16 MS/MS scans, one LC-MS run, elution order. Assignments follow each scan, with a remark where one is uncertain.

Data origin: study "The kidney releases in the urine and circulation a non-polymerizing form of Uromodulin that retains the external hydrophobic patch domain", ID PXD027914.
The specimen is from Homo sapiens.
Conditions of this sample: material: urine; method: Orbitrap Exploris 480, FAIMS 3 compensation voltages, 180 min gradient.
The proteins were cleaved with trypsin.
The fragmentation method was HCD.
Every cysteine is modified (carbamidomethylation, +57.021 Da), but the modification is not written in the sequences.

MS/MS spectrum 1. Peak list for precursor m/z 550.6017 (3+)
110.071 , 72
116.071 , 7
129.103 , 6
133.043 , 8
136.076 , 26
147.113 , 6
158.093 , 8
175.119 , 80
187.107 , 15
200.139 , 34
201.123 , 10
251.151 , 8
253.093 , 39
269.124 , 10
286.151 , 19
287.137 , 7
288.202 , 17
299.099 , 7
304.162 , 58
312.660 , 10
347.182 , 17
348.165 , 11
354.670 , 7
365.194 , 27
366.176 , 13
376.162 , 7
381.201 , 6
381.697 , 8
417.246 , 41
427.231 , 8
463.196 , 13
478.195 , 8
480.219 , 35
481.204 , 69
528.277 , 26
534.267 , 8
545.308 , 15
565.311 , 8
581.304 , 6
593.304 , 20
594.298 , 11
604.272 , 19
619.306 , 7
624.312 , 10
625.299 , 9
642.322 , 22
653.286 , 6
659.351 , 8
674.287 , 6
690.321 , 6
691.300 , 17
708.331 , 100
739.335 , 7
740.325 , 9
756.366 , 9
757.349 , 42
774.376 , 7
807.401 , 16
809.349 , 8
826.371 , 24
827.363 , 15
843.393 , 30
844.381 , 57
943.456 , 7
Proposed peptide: NLHDLDVS(-h2o)DNQLER
Probability: 60%
Also possible: NLHDLDVSD(-h2o)NQLER (confidence 30%)
The fragments leave the site open.
Ions assigned under the best match: 110.071 immonium H; 158.093 y1-NH3; 175.119 y1; 200.139 a2; 251.151 int. LH; 253.093 int. HD; 286.151 y2-H2O; 287.137 y2-NH3; 299.099 int. S(-h2o)DN; 304.162 y2; 347.182 b3-H2O; 348.165 b3-NH3; 354.670 b6²⁺; 365.194 b3; 366.176 int. LHD; 417.246 y3; 463.196 b4-NH3; 480.219 b4; 481.204 int. HDLD; 528.277 y4-NH3; 545.308 y4; 565.311 a5; 593.304 b5; 642.322 y5-NH3; 659.351 y5; 690.321 b6-H2O; 691.300 b6-NH3; 708.331 b6; 756.366 y6-H2O; 757.349 y6-NH3; 774.376 y6; 807.401 b7; 826.371 y7-NH3; 843.393 y7

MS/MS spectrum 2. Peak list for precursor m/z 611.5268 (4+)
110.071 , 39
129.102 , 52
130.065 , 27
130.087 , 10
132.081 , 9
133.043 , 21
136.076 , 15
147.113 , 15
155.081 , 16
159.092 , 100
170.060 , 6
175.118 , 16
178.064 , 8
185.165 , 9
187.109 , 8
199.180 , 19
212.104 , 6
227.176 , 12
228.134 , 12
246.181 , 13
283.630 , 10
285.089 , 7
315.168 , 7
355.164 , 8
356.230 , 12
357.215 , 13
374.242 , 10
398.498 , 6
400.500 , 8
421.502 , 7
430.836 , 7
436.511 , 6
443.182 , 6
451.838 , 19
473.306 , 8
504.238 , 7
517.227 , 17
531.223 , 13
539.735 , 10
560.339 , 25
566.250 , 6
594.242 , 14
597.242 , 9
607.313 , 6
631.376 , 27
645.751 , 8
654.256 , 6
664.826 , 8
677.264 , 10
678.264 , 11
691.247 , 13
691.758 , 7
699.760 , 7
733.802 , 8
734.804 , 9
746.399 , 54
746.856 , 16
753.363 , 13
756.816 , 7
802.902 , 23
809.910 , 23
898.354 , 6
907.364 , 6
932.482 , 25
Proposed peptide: (carb)-KACAHWSGHCCLWDASVQVK
Probability: 70%
Also possible: K(carb)ACAHWSGHCCLWDASVQVK (confidence 10%)
The fragments leave the site open.
Ions assigned under the best match: 110.071 immonium H; 129.102 y1-H2O; 130.087 y1-NH3; 133.043 immonium C(cam); 147.113 y1; 159.092 immonium W; 187.109 int. SV; 228.134 int. VQ; 246.181 y2; 315.168 int. SVQ; 356.230 y3-H2O; 357.215 y3-NH3; 374.242 y3; 473.306 y4; 531.223 b9-NH3²⁺; 539.735 b9²⁺; 560.339 y5; 594.242 b5-NH3; 631.376 y6; 691.247 b11-NH3²⁺; 699.760 b11²⁺; 746.399 y7; 898.354 b14-NH3²⁺; 932.482 y8

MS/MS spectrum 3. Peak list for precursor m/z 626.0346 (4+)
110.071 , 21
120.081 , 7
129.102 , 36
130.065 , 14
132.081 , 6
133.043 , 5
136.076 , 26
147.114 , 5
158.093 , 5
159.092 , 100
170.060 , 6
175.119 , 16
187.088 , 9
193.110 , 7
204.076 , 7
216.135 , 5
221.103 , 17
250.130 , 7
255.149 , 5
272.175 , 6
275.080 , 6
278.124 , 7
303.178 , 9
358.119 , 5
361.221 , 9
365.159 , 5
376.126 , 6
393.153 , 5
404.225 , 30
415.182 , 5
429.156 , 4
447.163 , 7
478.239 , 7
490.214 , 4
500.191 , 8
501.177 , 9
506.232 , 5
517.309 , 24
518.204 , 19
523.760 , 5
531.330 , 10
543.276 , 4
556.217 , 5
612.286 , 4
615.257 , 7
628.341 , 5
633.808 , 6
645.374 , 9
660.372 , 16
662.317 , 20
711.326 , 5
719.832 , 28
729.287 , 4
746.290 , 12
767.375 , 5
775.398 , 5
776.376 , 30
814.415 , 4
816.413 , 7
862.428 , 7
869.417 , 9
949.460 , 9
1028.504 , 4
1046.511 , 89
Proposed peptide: CNTAAPMWLN(deam)GTHPSSDEGIVSR
Probability: 90%
Modifications: deamidation on N10
Error: -0.7 ppm
Order not shown by the fragments: C1-N2, W8-H13, G19-I20, V21-S22
Ions assigned: 110.071 immonium H; 133.043 a1; 158.093 y1-NH3; 159.092 immonium W; 175.119 y1; 275.080 b2; 358.119 b3-H2O; 361.221 y3; 376.126 b3; 415.182 int. PMW; 429.156 b4-H2O; 447.163 b4; 500.191 b5-H2O; 501.177 b5-NH3; 518.204 b5; 523.760 y10²⁺; 531.330 y5; 615.257 b6; 633.808 y12-H2O²⁺; 660.372 y6; 662.317 y13-H2O²⁺; 719.832 y14-H2O²⁺; 746.290 b7; 775.398 y7; 776.376 y15-H2O²⁺; 862.428 y8; 869.417 y16-H2O²⁺; 949.460 y9; 1028.504 y10-H2O; 1046.511 y10

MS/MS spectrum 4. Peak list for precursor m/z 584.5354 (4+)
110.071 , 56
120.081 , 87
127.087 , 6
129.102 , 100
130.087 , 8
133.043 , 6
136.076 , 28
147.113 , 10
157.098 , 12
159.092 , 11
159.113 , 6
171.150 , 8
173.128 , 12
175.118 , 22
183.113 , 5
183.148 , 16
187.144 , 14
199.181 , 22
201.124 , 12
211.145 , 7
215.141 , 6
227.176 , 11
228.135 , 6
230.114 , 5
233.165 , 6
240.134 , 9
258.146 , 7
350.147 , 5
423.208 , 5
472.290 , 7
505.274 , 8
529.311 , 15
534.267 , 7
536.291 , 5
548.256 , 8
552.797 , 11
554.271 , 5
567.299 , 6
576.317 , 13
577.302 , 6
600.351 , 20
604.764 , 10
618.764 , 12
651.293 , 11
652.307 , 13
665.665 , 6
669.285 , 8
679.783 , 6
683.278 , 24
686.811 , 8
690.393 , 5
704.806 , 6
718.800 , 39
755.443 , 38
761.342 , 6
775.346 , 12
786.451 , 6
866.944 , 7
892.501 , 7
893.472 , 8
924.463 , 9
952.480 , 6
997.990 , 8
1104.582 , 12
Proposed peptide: KGDTFSCM(ox)VGHEALPLAFT(-h2o)QK
Probability: 35%
Ions assigned: 110.071 immonium H; 120.081 immonium F; 129.102 y1-H2O; 130.087 y1-NH3; 133.043 immonium C(cam); 147.113 y1; 258.146 y2-NH3; 505.274 y4; 576.317 y5; 618.764 b11²⁺; 683.278 b12²⁺; 718.800 b13²⁺; 775.346 b14²⁺; 786.451 y7

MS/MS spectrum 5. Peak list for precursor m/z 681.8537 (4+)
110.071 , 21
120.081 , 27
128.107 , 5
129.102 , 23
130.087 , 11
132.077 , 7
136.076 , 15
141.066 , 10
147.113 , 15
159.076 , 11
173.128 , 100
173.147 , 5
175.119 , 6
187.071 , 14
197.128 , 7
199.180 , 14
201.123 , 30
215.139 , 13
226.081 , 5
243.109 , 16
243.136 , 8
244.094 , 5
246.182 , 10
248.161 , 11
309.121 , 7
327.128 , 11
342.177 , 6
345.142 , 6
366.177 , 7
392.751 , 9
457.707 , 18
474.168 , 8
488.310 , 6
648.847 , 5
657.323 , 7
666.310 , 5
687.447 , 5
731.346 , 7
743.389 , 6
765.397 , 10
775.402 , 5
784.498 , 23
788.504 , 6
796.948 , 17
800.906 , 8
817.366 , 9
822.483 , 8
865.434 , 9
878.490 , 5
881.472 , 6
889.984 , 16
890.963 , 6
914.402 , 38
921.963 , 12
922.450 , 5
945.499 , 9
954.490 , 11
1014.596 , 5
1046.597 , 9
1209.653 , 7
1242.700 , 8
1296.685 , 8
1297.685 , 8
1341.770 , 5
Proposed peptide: ADGTVNQIEGEATPVN(deam)LTEPAKLEVK
Probability: 90%
Modifications: deamidation on N16
Error: -0.3 ppm
Order not shown by the fragments: A1-D2, V5-P14, N16-L17, T18-E19, A21-K22, L23-E24
Ions assigned: 129.102 y1-H2O; 130.087 y1-NH3; 147.113 y1; 159.076 a2; 187.071 b2; 226.081 b3-H2O; 244.094 b3; 246.182 y2; 327.128 b4-H2O; 342.177 int. VNQ; 345.142 b4; 392.751 y7²⁺; 488.310 y4; 687.447 y6; 784.498 y7; 796.948 y15-H2O²⁺; 889.984 y17-H2O²⁺; 1014.596 y9; 1242.700 y11; 1341.770 y12

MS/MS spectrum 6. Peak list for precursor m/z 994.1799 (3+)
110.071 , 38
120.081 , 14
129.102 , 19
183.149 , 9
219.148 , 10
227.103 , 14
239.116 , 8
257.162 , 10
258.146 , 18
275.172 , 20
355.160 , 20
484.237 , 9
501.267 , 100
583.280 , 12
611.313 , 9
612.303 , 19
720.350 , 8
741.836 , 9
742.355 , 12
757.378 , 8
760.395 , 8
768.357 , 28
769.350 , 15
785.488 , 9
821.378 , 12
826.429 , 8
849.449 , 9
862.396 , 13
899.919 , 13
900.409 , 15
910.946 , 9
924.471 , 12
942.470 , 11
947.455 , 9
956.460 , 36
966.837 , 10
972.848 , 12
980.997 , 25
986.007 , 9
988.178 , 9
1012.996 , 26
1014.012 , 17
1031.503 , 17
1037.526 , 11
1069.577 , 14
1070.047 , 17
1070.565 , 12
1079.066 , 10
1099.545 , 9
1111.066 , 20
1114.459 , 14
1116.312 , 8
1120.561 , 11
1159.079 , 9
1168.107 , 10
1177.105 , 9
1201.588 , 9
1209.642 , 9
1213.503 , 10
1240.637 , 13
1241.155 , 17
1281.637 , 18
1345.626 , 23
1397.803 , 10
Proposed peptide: RMELSM(ox)GPIQAN(deam)HTGTGLLLTLQPEQK
Probability: 75%
Also possible: RMELSM(ox)GPIQ(deam)ANHTGTGLLLTLQPEQK (confidence 10%); RM(ox)ELSMGPIQ(deam)ANHTGTGLLLTLQPEQK (confidence 5%)
The fragments leave the site open.
Ions assigned under the best match: 110.071 immonium H; 129.102 y1-H2O; 227.103 int. PE; 239.116 int. HT; 257.162 y2-H2O; 258.146 y2-NH3; 275.172 y2; 355.160 int. QPE; 484.237 y4-NH3; 501.267 y4; 611.313 y5-H2O; 612.303 y5-NH3; 741.836 b13²⁺; 821.378 b7; 826.429 y7-NH3; 862.396 b16-H2O²⁺; 899.919 b17²⁺; 900.409 b8-H2O; 947.455 b18-H2O²⁺; 956.460 b18²⁺; 972.848 precursor-CH4SO³⁺; 988.178 precursor-H2O³⁺; 1012.996 b19²⁺; 1031.503 b9; 1111.066 b21-H2O²⁺; 1168.107 b22-NH3²⁺; 1240.637 b23²⁺; 1345.626 b12; 1397.803 y13

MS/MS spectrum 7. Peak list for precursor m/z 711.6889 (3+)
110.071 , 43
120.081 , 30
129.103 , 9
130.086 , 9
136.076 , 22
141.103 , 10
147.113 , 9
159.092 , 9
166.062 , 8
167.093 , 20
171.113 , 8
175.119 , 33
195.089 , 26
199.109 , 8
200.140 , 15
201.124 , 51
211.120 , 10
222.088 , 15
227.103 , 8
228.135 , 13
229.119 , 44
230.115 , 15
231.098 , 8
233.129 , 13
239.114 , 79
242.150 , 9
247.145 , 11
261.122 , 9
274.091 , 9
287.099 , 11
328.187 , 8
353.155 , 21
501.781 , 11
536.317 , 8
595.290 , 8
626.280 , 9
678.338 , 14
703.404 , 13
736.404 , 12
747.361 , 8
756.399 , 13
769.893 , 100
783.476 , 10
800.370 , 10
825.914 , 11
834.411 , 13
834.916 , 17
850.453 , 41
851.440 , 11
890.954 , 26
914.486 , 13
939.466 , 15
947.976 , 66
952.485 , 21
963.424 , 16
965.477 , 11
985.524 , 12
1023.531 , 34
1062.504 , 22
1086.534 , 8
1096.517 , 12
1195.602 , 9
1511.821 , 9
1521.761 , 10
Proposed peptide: THNLEPYFESFINN(-nh3)LRR
Probability: 20%
Also possible: THNLEPYFESFIN(-nh3)NLRR (confidence 20%)
The fragments leave the site open.
Ions assigned under the best match: 110.071 immonium H; 120.081 immonium F; 136.076 immonium Y; 175.119 y1; 199.109 int. EP-CO; 200.140 int. NL-CO; 211.120 a2; 227.103 int. EP; 228.135 int. NL; 233.129 int. PY-CO; 239.114 b2; 261.122 int. PY; 328.187 y5²⁺; 353.155 b3; 501.781 y8²⁺; 595.290 b5; 769.893 y12²⁺; 834.411 y13²⁺; 834.916 y13²⁺ 13C; 890.954 y14²⁺; 939.466 y15-NH3²⁺; 947.976 y15²⁺; 985.524 y8-NH3; 1521.761 y12-NH3

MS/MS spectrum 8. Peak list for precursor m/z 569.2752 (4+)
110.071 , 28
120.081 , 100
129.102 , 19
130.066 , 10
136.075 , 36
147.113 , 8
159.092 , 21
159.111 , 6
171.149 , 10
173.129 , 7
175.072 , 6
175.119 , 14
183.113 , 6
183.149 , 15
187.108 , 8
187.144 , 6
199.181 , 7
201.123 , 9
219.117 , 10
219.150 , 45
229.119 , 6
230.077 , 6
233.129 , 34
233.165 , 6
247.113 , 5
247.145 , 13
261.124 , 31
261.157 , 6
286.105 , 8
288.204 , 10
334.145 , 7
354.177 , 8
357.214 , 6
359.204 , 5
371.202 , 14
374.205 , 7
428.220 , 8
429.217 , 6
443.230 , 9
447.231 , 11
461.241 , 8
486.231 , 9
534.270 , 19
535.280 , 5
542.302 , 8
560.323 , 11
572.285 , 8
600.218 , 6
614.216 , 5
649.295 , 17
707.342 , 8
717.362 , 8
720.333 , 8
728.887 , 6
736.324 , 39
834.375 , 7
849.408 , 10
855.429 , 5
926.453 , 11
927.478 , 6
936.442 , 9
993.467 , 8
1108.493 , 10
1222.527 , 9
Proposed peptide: VFPYISVM(ox)VNN(deam)GSLSYDHSK
Probability: 85%
Modifications: oxidation on M8 and deamidation on N11
Error: +1.9 ppm
Order not shown by the fragments: V1-F2, P3-V9, H18-S19
Ions assigned: 110.071 immonium H; 120.081 immonium F; 129.102 y1-H2O; 136.075 immonium Y; 147.113 y1; 159.111 int. SV-CO; 173.129 int. IS-CO; 183.113 int. IS-H2O; 187.108 int. SV; 201.123 int. IS; 219.117 int. VM(ox)-CO; 219.150 a2; 230.077 int. NN(deam); 233.129 int. PY-CO; 247.113 int. VM(ox); 247.145 b2; 261.124 int. PY; 334.145 int. SVM(ox); 354.177 y3-NH3; 371.202 y3; 374.205 int. PYI; 447.231 int. ISVM(ox); 461.241 int. PYIS; 486.231 y4; 649.295 y5; 707.342 int. PYISVM(ox); 736.324 y6; 849.408 y7; 936.442 y8; 993.467 y9; 1108.493 y10; 1222.527 y11

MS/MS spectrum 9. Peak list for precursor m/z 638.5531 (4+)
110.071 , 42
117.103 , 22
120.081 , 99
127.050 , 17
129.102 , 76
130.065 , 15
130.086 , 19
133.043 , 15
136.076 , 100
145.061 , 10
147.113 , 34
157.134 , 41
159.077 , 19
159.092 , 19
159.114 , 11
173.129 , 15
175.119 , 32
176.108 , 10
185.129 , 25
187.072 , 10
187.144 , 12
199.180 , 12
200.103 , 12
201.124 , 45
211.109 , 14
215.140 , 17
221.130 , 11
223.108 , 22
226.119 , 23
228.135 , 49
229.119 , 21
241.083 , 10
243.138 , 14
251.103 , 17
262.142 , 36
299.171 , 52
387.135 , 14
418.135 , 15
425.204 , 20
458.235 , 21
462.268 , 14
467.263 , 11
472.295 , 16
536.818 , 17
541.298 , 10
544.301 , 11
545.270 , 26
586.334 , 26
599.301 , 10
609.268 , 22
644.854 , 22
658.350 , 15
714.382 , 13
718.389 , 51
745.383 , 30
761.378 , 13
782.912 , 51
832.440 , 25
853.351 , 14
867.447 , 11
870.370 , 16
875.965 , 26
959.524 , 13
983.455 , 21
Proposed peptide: VQALEEANNDLENKIQDW(ox)YDK
Probability: 40%
Ions assigned: 129.102 y1-H2O; 130.086 y1-NH3; 136.076 immonium Y; 147.113 y1; 159.092 immonium W; 211.109 b2-NH3; 228.135 b2; 262.142 y2; 299.171 b3; 425.204 y3; 541.298 b5; 609.268 y4-H2O; 870.370 y6; 983.455 y7

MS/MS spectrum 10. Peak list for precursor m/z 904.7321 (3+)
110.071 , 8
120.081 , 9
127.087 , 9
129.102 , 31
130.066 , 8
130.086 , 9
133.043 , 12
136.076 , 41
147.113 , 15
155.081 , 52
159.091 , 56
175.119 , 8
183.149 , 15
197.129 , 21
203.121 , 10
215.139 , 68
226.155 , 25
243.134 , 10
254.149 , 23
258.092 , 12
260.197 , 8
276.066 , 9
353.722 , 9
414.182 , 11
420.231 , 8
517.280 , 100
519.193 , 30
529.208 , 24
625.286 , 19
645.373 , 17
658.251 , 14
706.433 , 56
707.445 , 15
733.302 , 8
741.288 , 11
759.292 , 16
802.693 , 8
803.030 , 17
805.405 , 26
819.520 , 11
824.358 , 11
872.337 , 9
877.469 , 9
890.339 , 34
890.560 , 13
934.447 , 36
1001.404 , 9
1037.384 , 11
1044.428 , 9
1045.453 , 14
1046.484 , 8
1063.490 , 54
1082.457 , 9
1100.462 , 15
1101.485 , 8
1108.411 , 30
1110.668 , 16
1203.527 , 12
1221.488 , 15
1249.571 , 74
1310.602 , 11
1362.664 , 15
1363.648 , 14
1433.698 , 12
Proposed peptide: ELPGVCN(deam)ETMM(ox)ALWEECKPCLK
Probability: 35%
Also possible: ELPGVCN(deam)ETM(ox)MALWEECKPCLK (confidence 30%); ELP(ox)GVCN(deam)ETMMALWEECKPCLK (confidence 25%)
The fragments leave the site open.
Ions assigned under the best match: 127.087 int. PG-CO; 129.102 y1-H2O; 130.086 y1-NH3; 133.043 immonium C(cam); 147.113 y1; 155.081 int. PG; 159.091 immonium W; 215.139 a2; 226.155 int. KP; 243.134 b2; 254.149 int. PGV; 258.092 int. PC; 260.197 y2; 276.066 int. CN(deam); 414.182 int. PGVC; 420.231 y3; 517.280 y4; 529.208 int. PGVCN(deam); 625.286 y9²⁺; 645.373 y5; 658.251 int. PGVCN(deam)E; 805.405 y6; 934.447 y7; 1063.490 y8; 1249.571 y9; 1362.664 y10; 1433.698 y11

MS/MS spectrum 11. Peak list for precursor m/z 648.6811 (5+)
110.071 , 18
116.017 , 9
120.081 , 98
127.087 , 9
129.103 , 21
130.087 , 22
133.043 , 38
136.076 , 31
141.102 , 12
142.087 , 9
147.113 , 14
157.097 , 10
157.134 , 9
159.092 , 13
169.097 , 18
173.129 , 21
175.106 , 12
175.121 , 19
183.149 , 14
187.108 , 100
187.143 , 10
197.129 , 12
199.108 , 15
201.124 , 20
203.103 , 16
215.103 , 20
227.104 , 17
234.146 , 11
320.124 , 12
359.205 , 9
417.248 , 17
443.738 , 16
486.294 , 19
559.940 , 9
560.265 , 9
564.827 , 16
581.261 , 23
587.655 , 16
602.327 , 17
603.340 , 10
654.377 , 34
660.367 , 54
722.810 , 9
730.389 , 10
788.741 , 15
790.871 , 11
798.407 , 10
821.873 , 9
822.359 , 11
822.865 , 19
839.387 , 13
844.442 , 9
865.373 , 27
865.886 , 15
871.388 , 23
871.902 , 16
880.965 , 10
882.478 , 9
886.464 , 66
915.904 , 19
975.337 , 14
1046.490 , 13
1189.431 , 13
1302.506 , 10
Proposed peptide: N(deam)VSECSHDCVLTSEGPLCFCPEGSVLER
Probability: 90%
Modifications: deamidation on N1
Error: +0.5 ppm
Order not shown by the fragments: N1-V2, S3-V10, T12-F19, P21-E22, S24-V25, L26-E27
Ions assigned: 110.071 immonium H; 120.081 immonium F; 133.043 immonium C(cam); 175.121 y1; 187.108 a2; 215.103 b2; 417.248 y3; 443.738 y8²⁺; 603.340 y5; 660.367 y6; 886.464 y8; 1046.490 y9; 1189.431 b10; 1302.506 b11

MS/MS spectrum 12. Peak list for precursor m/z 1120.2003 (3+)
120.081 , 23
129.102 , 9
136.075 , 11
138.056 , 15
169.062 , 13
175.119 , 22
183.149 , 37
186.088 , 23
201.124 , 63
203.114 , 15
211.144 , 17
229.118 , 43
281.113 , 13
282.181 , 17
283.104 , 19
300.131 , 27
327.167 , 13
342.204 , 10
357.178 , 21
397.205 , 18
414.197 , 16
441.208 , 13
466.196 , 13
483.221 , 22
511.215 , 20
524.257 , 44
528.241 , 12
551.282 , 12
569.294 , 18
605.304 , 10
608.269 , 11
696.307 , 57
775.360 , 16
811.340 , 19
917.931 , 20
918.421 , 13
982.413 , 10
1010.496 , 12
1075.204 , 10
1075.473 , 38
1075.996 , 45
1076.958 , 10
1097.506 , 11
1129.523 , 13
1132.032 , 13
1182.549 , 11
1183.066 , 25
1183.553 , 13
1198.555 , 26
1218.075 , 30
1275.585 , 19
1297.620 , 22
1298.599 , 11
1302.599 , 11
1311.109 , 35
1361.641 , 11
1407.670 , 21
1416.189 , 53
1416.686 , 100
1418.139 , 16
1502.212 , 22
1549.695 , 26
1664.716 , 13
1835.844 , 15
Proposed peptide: DLQGNPIAN(deam)ATISVEGIDHDVTSAKDGDYWR
Probability: 90%
Modifications: deamidation on N9
Error: +1.2 ppm
Order not shown by the fragments: D1-L2, P6-I7, S13-E15, G16-I17, H19-D20, S23-K25, G27-D28, Y29-W30
Ions assigned: 136.075 immonium Y; 175.119 y1; 183.149 int. PI-CO; 186.088 int. QG; 201.124 a2; 211.144 int. PI; 229.118 b2; 282.181 int. PIA; 300.131 int. QGN; 357.178 b3; 397.205 int. PIAN(deam); 414.197 b4; 511.215 b5-NH3; 524.257 y3; 528.241 b5; 569.294 int. PIAN(deam)AT; 608.269 b6-NH3; 696.307 y5; 775.360 y13²⁺; 811.340 y6; 917.931 y16²⁺; 1075.473 y19²⁺; 1097.506 y9; 1132.032 y20²⁺; 1182.549 y21²⁺; 1198.555 y10; 1218.075 y22²⁺; 1275.585 y23²⁺; 1297.620 y11; 1302.599 y24-NH3²⁺; 1311.109 y24²⁺; 1407.670 y26-NH3²⁺; 1416.189 y26²⁺; 1416.686 y26²⁺ 13C; 1549.695 y13; 1664.716 y14

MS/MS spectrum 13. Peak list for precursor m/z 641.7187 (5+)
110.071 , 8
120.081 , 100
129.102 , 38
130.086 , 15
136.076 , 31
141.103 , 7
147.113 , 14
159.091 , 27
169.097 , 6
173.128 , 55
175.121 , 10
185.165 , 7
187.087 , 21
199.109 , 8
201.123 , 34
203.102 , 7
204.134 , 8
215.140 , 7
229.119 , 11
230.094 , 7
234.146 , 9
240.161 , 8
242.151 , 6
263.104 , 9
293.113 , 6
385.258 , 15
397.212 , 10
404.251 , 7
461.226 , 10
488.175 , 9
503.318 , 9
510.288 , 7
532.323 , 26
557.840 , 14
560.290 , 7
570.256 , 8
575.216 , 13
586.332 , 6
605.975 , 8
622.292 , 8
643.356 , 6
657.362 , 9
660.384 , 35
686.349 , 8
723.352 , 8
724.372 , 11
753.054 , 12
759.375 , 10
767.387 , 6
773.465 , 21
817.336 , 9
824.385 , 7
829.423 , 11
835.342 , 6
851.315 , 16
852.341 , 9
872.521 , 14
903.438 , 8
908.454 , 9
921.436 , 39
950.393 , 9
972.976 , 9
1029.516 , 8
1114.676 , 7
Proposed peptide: QDFNITDISLLEHRLECGAN(deam)DMKVSLGK
Probability: 35%
Ions assigned: 110.071 immonium H; 120.081 immonium F; 129.102 y1-H2O; 130.086 y1-NH3; 147.113 y1; 204.134 y2; 404.251 y4; 488.175 b4-NH3; 503.318 y5; 560.290 y15³⁺; 605.975 y16³⁺; 724.372 y19³⁺; 817.336 b7-NH3; 829.423 y22³⁺; 908.454 y16²⁺; 972.976 y17²⁺; 1029.516 y18²⁺

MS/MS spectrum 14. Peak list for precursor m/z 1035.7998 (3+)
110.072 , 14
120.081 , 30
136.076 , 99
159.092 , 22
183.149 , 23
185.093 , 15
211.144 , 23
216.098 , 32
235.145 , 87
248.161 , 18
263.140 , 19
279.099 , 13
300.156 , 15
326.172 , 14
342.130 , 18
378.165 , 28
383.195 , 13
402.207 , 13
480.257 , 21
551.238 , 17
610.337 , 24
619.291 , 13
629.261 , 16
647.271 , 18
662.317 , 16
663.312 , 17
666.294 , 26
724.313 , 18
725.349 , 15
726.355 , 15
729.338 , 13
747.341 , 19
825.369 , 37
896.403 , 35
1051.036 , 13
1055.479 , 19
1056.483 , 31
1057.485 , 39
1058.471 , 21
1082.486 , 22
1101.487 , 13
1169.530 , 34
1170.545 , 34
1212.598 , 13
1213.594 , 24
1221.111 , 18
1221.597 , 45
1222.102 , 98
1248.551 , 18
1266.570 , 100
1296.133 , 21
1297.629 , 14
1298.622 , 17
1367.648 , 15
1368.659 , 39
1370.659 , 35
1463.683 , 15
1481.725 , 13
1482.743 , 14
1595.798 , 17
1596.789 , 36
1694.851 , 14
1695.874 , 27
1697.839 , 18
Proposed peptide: VYDPLYCESVHN(deam)FTLPSWATEDTMTK
Probability: 75%
Ions assigned: 110.072 immonium H; 120.081 immonium F; 136.076 immonium Y; 159.092 immonium W; 235.145 a2; 248.161 y2; 263.140 b2; 326.172 int. DPL; 378.165 b3; 724.313 y6; 825.369 y7; 896.403 y8; 1082.486 y9; 1169.530 y10; 1248.551 y11-H2O; 1266.570 y11; 1463.683 y13-NH3

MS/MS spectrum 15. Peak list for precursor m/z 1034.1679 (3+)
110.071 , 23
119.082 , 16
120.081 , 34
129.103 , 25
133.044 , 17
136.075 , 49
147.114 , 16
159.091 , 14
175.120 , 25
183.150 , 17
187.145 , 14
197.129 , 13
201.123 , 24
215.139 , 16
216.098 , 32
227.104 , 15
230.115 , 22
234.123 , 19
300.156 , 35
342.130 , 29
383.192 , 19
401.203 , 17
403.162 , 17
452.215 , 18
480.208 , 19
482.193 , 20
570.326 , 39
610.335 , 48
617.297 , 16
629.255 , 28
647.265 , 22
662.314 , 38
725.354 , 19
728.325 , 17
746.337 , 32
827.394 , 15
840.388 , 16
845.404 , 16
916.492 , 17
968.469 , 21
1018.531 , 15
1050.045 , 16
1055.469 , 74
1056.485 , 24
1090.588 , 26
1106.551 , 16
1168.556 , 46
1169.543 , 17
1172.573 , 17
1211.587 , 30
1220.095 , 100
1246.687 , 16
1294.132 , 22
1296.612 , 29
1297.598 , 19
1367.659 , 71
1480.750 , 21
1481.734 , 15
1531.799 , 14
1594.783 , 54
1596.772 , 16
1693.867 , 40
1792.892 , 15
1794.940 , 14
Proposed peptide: AN(deam)LTNFPEN(deam)GTFVVNIAQLSQDDSGRYK
Probability: 95%
Modifications: deamidation on N2 and deamidation on N9
Error: +1.1 ppm
Order not shown by the fragments: A1-L3, N5-F6, P7-F12, S20-Q21, S24-Y27
Ions assigned: 120.081 immonium F; 129.103 y1-H2O; 136.075 immonium Y; 147.114 y1; 187.145 int. LT-CO; 197.129 int. LT-H2O; 201.123 int. LS; 215.139 int. LT; 216.098 int. TN; 227.104 int. PE; 300.156 b3; 342.130 int. PEN(deam); 383.192 b4-H2O; 401.203 b4; 610.335 y5; 647.265 int. PEN(deam)GTF; 662.314 b6; 725.354 y6; 840.388 y7; 1055.469 y9; 1168.556 y10; 1211.587 y22-NH3²⁺; 1220.095 y22²⁺; 1296.612 y11; 1367.659 y12; 1480.750 y13; 1594.783 y14; 1693.867 y15; 1792.892 y16

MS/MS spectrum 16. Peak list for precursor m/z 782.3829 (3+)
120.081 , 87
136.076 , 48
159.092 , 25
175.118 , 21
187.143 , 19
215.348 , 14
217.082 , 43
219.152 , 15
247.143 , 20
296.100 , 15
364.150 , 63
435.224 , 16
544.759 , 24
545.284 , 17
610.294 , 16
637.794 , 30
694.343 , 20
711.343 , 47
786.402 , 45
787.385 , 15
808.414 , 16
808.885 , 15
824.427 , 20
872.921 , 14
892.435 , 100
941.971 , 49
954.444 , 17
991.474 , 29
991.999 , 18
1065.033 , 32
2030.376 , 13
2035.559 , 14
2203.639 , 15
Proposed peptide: SEFVVPDLELPSWLTTGNYR + a sodium ion in place of a proton (+21.982 Da) (site open)
Probability: 40%
Ions assigned: 120.081 immonium F; 136.076 immonium Y; 159.092 immonium W; 175.118 y1; 217.082 b2; 247.143 int. FV; 364.150 b3; 610.294 y5; 711.343 y6; 786.402 y13²⁺; 824.427 y7; 892.435 y15²⁺; 941.971 y16²⁺; 1065.033 y18²⁺